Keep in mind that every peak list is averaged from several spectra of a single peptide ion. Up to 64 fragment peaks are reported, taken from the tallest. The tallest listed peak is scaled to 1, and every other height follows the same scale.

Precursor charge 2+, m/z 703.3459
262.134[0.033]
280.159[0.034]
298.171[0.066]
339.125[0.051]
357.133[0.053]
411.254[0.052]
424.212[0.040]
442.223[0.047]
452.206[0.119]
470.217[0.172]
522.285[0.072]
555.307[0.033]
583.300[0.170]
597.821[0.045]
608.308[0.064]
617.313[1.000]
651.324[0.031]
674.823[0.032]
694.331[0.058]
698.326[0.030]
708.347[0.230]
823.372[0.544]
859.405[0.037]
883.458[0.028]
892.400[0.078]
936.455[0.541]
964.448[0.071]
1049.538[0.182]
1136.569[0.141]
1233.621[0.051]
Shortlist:
* GDPSLIDGEFLDK 99%
Modified residues: none
Elemental formula: C62H96N14O23
Explained intensity: 93%
Backbone bonds with an ion: 10 of 12
Order not fixed by the main ion series: F10-L11, D12-K13
Peaks accounted for:
y(2) 262.134
y(4) 522.285
y(5) 651.324
y(6) 708.347
y(7) 823.372
y(8) 936.455
y(9) 1049.538
y(10) 1136.569
y(11) 1233.621
y(11) 2+ 617.313
y(12) 2+ 674.823
b(4) 357.133
b(5) 470.217
b(6) 583.300
b(7) 698.326
y(11)-H2O 2+ 608.308
b(4)-H2O 339.125
b(5)-H2O 452.206
a(5) 442.223
a(6) 555.307
precursor-H2O 2+ 694.331
int(PSL-H2O) 280.159
int(PSL) 298.171
int(PSLI) 411.254

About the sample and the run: organism=Zea mays. The peptide ions were fragmented by CID.